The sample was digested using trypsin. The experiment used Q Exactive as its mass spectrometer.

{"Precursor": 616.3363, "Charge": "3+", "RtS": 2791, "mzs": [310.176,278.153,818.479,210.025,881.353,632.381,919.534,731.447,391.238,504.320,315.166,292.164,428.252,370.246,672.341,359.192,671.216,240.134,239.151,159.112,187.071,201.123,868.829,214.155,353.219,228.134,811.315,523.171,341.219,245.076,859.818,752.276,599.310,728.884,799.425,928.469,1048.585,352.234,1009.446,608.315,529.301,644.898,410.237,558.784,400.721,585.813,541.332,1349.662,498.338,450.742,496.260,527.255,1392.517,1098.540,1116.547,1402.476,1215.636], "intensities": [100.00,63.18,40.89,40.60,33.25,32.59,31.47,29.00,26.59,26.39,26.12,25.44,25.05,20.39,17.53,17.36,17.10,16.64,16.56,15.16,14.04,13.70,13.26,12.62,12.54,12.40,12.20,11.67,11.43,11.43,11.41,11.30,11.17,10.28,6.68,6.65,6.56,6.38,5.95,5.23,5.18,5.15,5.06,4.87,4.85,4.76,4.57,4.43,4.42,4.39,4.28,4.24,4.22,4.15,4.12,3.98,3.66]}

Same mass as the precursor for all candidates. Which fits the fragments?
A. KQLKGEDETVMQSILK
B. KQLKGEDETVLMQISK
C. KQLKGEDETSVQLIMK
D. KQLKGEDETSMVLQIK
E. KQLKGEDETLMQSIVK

It's C: KQLKGEDETSVQLIMK.

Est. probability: 0.99
Interpreted peaks:
187.071 internal-GE
228.134 internal-VQ
239.151 b2-H2O
240.134 b2-NH3
245.076 internal-ED
278.153 y2
315.166 internal-KGE
341.219 internal-VQL
352.234 b3-H2O
353.219 b3-NH3
370.246 b3
391.238 y3
428.252 internal-LKGE
498.338 b4
504.320 y4
558.784 b10++
599.310 b11-H2O++
608.315 b11++
632.381 y5
672.341 b12++
728.884 b13++
731.447 y6
799.425 b7
818.479 y7
919.534 y8
928.469 b8
1048.585 y9
1098.540 b10-H2O
1116.547 b10
1215.636 b11
1349.662 y12